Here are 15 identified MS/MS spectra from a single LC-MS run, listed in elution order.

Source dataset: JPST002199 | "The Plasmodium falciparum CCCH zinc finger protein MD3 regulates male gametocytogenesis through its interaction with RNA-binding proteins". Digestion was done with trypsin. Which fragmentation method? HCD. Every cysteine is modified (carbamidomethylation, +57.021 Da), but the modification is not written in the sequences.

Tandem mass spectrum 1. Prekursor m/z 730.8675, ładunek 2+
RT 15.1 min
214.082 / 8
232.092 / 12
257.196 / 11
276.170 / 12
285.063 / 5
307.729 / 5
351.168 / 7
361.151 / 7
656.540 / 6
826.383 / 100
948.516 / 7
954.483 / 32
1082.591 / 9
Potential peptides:
1. SGSFKKPYYNNR	very likely, 90%
Share of listed intensity explained: 86% | Observed mass: 1459.720 Da | Order not shown by the fragments: S1-S3, P7-R12
Labelled peaks:
826.383 → y(6)
954.483 → y(7)
276.170 → internal FK
232.092 → b(3)
257.196 → internal KK
1082.591 → y(8)
214.082 → b(3)-H2O
361.151 → b(4)-H2O

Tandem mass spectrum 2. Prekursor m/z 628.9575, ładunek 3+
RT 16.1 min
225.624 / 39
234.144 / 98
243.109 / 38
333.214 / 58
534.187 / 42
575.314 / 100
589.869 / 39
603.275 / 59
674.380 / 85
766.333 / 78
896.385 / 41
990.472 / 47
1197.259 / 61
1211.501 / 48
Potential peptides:
1. KASNDSYENSDVNGAVSK	very likely, 90%
Share of listed intensity explained: 73% | Observed mass: 1883.851 Da | Order not shown by the fragments: K1-S6, N9-D11, N13-A15, S17-K18
Labelled peaks:
575.314 → y(6)
234.144 → y(2)
674.380 → y(7)
766.333 → b(7)
603.275 → b(6)
333.214 → y(3)
1211.501 → b(11)
990.472 → y(10)
243.109 → internal NGA

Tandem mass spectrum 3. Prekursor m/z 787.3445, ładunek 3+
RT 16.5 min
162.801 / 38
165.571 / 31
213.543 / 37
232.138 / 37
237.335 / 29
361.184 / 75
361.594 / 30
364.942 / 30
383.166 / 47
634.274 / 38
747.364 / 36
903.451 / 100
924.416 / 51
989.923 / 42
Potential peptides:
1. GTSHMDSSSNQTSHGVISADEGR	very likely, 90%
Share of listed intensity explained: 53% | Observed mass: 2359.012 Da | Order not shown by the fragments: G1-H4, M5-H14, G15-V16, S18-D20, G22-R23
Labelled peaks:
903.451 → y(9)
361.184 → y(3)
383.166 → b(4)
634.274 → y(6)
232.138 → y(2)
747.364 → y(7)

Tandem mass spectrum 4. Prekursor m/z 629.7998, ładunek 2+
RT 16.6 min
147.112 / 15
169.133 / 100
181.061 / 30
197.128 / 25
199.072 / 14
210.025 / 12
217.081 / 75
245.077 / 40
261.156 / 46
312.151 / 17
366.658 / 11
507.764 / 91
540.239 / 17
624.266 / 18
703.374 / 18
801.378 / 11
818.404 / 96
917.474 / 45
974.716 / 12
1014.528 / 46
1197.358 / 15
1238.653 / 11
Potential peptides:
1. DEPVDNNTINK	near certain, 99%
Share of listed intensity explained: 82% | Observed mass: 1257.585 Da | Order not shown by the fragments: D1-E2, N6-I9
Labelled peaks:
169.133 → internal PV-CO
818.404 → y(7)
507.764 → y(9)++
217.081 → a(2)
1014.528 → y(9)
261.156 → y(2)
917.474 → y(8)
245.077 → b(2)
197.128 → internal PV
703.374 → y(6)
540.239 → internal PVDNN
147.112 → y(1)
801.378 → y(7)-NH3

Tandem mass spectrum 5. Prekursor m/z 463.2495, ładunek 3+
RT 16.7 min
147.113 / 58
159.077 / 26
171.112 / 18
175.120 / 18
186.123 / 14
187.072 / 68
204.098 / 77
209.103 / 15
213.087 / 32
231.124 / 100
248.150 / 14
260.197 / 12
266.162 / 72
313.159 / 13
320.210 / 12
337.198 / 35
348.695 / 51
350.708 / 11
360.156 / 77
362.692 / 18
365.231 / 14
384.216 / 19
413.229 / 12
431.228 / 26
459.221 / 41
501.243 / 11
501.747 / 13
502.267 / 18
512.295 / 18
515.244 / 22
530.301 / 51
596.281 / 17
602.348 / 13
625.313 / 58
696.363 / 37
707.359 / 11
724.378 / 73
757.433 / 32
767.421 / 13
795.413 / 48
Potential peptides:
1. SASKQFHNEVLK	very likely, 90%
Share of listed intensity explained: 12% | Observed mass: 1386.727 Da | Order not shown by the fragments: S1-A2, S3-Q5, F6-H7, N8-E9
Labelled peaks:
147.113 → y(1)
159.077 → b(2)
515.244 → b(9)++
502.267 → b(5)
602.348 → y(5)
260.197 → y(2)

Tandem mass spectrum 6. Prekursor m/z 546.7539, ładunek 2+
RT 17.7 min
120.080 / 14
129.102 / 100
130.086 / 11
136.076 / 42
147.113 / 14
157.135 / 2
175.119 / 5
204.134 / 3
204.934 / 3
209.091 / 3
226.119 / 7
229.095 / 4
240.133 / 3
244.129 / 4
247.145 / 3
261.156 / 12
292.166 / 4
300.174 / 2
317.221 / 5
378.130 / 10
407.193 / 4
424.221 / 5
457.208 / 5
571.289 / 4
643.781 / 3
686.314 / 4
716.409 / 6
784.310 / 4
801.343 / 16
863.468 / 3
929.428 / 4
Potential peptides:
1. YKDDFYNK	near certain, 99%
Share of listed intensity explained: 80% | Observed mass: 1091.493 Da | Order not shown by the fragments: Y1-K2
Labelled peaks:
129.102 → y(1)-H2O
136.076 → Y immonium
801.343 → y(6)
120.080 → F immonium
147.113 → y(1)
261.156 → y(2)
130.086 → y(1)-NH3
378.130 → internal DDF
424.221 → y(3)
686.314 → y(5)
571.289 → y(4)
407.193 → b(3)
784.310 → y(6)-NH3
292.166 → b(2)
244.129 → y(2)-NH3

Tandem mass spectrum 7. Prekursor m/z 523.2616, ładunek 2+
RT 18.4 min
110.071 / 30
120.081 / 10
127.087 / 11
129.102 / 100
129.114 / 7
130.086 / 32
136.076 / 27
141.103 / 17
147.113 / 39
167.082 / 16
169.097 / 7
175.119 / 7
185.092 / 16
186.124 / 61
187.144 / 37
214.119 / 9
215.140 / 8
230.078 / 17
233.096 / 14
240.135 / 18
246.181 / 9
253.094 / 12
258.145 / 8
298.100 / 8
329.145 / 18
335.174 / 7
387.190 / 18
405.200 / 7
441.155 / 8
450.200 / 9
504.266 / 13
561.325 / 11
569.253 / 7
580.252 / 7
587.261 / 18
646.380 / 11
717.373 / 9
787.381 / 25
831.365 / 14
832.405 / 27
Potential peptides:
1. NVDNVVEEK	near certain, 99%
Share of listed intensity explained: 47% | Observed mass: 1044.509 Da | Order not shown by the fragments: N1-V2, N4-V5
Labelled peaks:
129.102 → y(1)-H2O
186.124 → a(2)
147.113 → y(1)
130.086 → y(1)-NH3
832.405 → y(7)
387.190 → y(3)-H2O
329.145 → b(3)
504.266 → y(4)
717.373 → y(6)
214.119 → b(2)
258.145 → y(2)-H2O
405.200 → y(3)
Likely interfering peptide: EMSIHDGMK/2 at m/z 524.23, with y(3) 335.174, y(4) 450.200, y(5) 587.261, y(7) 787.381

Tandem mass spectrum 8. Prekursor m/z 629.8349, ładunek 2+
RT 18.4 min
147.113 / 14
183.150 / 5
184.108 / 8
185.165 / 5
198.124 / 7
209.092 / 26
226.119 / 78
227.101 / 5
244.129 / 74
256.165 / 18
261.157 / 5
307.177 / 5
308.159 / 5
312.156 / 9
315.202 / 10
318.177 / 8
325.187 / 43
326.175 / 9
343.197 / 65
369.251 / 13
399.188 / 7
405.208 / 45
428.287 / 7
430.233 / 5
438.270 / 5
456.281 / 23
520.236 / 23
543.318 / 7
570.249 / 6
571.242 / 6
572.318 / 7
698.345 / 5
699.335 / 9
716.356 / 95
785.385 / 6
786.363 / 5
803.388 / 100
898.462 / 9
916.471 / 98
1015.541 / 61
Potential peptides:
1. DKVLSPVDSGNK	near certain, 99%
Share of listed intensity explained: 89% | Observed mass: 1257.655 Da | Order not shown by the fragments: P6-V7
Labelled peaks:
803.388 → y(8)
916.471 → y(9)
716.356 → y(7)
226.119 → b(2)-H2O
244.129 → b(2)
343.197 → b(3)
1015.541 → y(10)
405.208 → y(4)
325.187 → b(3)-H2O
520.236 → y(5)
456.281 → b(4)
147.113 → y(1)
315.202 → a(3)
699.335 → y(7)-NH3
898.462 → y(9)-H2O
326.175 → b(3)-NH3
312.156 → internal PVD
318.177 → y(3)
543.318 → b(5)
399.188 → internal SPVD
572.318 → y(11)++
428.287 → a(4)
785.385 → y(8)-H2O
570.249 → internal PVDSGN
261.157 → y(2)
698.345 → y(7)-H2O
786.363 → y(8)-NH3
227.101 → b(2)-NH3
438.270 → b(4)-H2O

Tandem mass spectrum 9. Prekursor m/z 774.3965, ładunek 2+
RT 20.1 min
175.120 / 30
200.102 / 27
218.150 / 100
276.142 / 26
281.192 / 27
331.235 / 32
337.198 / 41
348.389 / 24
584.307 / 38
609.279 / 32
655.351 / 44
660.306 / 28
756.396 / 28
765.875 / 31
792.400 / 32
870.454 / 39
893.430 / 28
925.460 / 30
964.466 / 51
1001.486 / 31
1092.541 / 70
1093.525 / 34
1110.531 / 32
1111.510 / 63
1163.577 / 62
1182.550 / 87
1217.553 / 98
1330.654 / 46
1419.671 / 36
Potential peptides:
1. KAGGAAGAATGGMSEIAK	near certain, 99%
Share of listed intensity explained: 66% | Observed mass: 1546.778 Da | Order not shown by the fragments: A2-A5, G7-A8, S14-E15, A17-K18
Labelled peaks:
218.150 → y(2)
1217.553 → b(15)
1092.541 → y(12)
1163.577 → y(13)
964.466 → y(10)
1330.654 → b(16)
655.351 → b(9)
870.454 → b(12)
584.307 → b(8)
1419.671 → y(17)
792.400 → y(8)
609.279 → b(15)++
331.235 → y(3)
765.875 → precursor-NH3++
1001.486 → b(13)
893.430 → y(9)
756.396 → b(10)
200.102 → internal GAA

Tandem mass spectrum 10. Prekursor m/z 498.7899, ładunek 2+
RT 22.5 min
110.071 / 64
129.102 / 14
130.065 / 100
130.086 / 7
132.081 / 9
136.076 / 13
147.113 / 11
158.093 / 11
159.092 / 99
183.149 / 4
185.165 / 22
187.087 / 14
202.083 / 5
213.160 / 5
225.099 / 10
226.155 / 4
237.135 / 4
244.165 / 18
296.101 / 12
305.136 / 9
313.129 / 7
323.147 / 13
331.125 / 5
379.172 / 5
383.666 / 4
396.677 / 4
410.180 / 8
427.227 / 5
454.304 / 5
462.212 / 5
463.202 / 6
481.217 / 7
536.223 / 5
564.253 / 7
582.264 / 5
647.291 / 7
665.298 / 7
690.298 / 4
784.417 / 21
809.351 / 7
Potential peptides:
1. VLSNEPIPK	near certain, 99%
Share of listed intensity explained: 19% | Observed mass: 995.565 Da | Order not shown by the fragments: V1-L2, S3-E5, P6-I7
Labelled peaks:
185.165 → a(2)
784.417 → y(7)
244.165 → y(2)
129.102 → y(1)-H2O
147.113 → y(1)
130.086 → y(1)-NH3
213.160 → b(2)
454.304 → y(4)
226.155 → y(2)-H2O

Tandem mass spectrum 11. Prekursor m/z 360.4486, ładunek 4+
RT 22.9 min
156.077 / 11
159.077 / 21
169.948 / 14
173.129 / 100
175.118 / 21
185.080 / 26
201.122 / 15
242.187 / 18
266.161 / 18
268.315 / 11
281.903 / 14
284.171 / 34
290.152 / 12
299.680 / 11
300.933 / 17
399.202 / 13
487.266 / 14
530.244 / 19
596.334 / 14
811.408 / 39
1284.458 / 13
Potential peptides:
1. TVGEIKPALMDHK	very likely, 90%
Share of listed intensity explained: 56% | Observed mass: 1437.765 Da | Order not shown by the fragments: T1-V2, G3-K6, P7-L9, H12-K13
Labelled peaks:
173.129 → a(2)
811.408 → y(7)
284.171 → y(2)
530.244 → y(4)
266.161 → y(2)-H2O
242.187 → internal IK
201.122 → b(2)
399.202 → y(3)

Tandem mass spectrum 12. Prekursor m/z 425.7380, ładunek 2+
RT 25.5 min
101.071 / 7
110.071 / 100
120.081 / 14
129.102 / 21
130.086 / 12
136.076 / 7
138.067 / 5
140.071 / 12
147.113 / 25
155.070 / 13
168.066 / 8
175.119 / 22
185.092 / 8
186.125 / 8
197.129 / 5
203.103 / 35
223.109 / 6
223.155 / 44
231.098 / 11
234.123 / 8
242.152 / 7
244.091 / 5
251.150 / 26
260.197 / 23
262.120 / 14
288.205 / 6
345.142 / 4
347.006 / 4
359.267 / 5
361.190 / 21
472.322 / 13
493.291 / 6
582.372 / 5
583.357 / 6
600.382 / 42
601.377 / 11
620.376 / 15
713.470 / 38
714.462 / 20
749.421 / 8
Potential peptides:
1. TENFVLK	near certain, 99%
Share of listed intensity explained: 30% | Observed mass: 849.461 Da | Order not shown by the fragments: none
Labelled peaks:
203.103 → a(2)
147.113 → y(1)
260.197 → y(2)
129.102 → y(1)-H2O
361.190 → internal NFV
620.376 → y(5)
120.081 → F immonium
130.086 → y(1)-NH3
231.098 → b(2)
749.421 → y(6)
359.267 → y(3)
345.142 → b(3)

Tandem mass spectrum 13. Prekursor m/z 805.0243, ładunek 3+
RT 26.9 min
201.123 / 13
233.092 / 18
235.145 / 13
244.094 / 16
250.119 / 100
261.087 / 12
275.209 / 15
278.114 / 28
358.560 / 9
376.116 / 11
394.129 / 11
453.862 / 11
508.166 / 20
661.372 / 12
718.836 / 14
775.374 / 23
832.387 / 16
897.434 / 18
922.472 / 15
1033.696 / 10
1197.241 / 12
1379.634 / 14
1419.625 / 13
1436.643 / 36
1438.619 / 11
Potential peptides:
1. NYDDIENLGDNNNSSNDMLKK	very likely, 90%
Share of listed intensity explained: 73% | Observed mass: 2412.051 Da | Order not shown by the fragments: N1-Y2, I5-E6, D10-N13, S14-L19
Labelled peaks:
250.119 → a(2)
1436.643 → y(13)
278.114 → b(2)
775.374 → y(14)++
508.166 → b(4)
244.094 → internal EN
832.387 → y(15)++
275.209 → y(2)
922.472 → y(8)
1379.634 → y(12)
718.836 → y(13)++
1419.625 → y(13)-NH3
261.087 → b(2)-NH3
376.116 → b(3)-NH3
394.129 → internal YDD

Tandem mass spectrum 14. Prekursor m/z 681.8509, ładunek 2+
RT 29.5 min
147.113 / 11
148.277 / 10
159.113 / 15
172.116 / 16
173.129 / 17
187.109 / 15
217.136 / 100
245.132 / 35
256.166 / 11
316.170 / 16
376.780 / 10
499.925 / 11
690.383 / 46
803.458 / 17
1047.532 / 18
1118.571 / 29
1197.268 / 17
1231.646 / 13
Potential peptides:
1. MLADELGTASNIK	near certain, 99%
Share of listed intensity explained: 70% | Observed mass: 1361.687 Da | Order not shown by the fragments: D4-E5, G7-I12
Labelled peaks:
217.136 → a(2)
690.383 → y(7)
245.132 → b(2)
1118.571 → y(11)
1047.532 → y(10)
803.458 → y(8)
316.170 → b(3)
1231.646 → y(12)
147.113 → y(1)

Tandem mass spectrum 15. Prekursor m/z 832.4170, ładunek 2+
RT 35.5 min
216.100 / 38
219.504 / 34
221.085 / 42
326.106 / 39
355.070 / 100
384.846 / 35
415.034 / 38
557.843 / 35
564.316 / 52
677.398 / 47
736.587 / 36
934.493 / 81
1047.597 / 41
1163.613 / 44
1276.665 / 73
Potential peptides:
1. TASQNDIEQIEFLR	very likely, 90%
Share of listed intensity explained: 40% | Observed mass: 1662.819 Da | Order not shown by the fragments: T1-Q4, N5-D6, E8-Q9, E11-R14
Labelled peaks:
934.493 → y(7)
1276.665 → y(10)
564.316 → y(4)
677.398 → y(5)
1047.597 → y(8)